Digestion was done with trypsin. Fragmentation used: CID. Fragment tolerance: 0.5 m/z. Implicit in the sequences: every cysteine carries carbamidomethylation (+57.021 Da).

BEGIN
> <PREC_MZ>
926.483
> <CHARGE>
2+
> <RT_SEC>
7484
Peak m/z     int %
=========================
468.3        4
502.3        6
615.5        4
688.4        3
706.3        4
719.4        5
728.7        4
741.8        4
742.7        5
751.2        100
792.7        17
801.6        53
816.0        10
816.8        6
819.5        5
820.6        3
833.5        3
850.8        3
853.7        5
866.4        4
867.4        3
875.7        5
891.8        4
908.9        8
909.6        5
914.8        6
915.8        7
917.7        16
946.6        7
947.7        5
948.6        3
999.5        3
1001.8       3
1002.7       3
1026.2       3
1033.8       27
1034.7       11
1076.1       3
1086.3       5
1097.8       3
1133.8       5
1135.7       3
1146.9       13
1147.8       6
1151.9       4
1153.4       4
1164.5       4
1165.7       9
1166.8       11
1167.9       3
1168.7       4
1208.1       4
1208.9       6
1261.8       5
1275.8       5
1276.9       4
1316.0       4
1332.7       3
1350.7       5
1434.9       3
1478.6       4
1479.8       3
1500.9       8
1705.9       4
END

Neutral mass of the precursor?
The calculation (m/z − 1.00728) × 2 returns 1850.951 Da.

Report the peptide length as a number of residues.
16 amino acid residues.

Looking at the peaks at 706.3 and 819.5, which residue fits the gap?
The observed gap, 113.2, agrees with the residue mass of leucine or isoleucine (L/I), 113.1.

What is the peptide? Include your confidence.
SYTPQEISAM[Oxidation]ILQNLK, probability 99%

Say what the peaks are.
502.3 y4 | 615.5 y5 | 688.4 b6-H2O | 706.3 b6 | 728.7 y6 | 751.2 y13++ | 792.7 y14-H2O++ | 801.6 y14++ | 819.5 b7 | 820.6 b7 M+1 | 875.7 y7 | 917.7 parent-H2O++ | 946.6 y8 | 947.7 y8 M+1 | 1033.8 y9 | 1034.7 y9 M+1 | 1146.9 y10 | 1147.8 y10 M+1 | 1275.8 y11 | 1276.9 y11 M+1 | 1332.7 b12-H2O | 1350.7 b12 | 1500.9 y13 | 1705.9 b15

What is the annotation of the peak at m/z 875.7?
The ion y7 accounts for m/z 875.7: the last 7 residues (MILQNLK), charge 1+.

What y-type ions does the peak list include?
y4, y5, y6, y7, y8, y9, y10, y11, y13 and y14.